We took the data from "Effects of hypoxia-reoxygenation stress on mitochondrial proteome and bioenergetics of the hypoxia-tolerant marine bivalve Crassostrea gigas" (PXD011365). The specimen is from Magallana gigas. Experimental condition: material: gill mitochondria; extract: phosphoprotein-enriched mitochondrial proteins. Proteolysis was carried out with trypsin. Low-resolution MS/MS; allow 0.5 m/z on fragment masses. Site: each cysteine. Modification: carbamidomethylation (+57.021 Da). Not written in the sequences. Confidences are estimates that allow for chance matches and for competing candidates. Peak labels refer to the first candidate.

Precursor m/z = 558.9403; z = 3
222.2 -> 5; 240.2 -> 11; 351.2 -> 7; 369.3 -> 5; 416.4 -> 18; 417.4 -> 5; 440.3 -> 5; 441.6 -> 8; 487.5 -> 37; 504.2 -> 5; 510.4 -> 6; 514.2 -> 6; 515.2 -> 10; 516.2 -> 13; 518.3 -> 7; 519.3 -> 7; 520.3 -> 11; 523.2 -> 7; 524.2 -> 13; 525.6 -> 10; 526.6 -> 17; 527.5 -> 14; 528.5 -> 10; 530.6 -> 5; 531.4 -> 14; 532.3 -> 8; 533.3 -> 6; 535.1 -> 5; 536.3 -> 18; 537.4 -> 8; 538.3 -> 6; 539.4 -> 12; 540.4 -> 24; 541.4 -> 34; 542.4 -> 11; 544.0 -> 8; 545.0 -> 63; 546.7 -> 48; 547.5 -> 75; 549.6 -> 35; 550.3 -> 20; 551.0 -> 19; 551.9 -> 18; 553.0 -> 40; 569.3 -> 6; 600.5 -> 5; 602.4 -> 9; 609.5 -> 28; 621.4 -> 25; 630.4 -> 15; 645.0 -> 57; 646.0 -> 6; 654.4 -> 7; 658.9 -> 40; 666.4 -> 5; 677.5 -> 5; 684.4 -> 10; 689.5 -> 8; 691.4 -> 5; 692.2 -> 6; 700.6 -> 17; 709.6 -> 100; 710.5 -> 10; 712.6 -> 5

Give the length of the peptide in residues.
Number of residues: 14.

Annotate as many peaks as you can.
240.2 [b2-18], 369.3 [b3-18], 416.4 [y3], 417.4 [y3 M+1], 440.3 [b4-18], 487.5 [y8^2+], 514.2 [y4-17], 516.2 [y13^3+], 531.4 [y4], 545.0 [y9^2+], 553.0 [parent-18^3+], 569.3 [b5-18], 602.4 [y5], 609.5 [y10^2+], 621.4 [b11-18^2+], 630.4 [b11^2+], 645.0 [y11^2+], 684.4 [b6-18], 689.5 [y6], 709.6 [y12^2+]

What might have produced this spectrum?
EKEAEDRQSADLQR
Certainty: almost certain
Next best: n/a

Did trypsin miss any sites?
Cleavage did not occur after K2 and R7; the total is 2.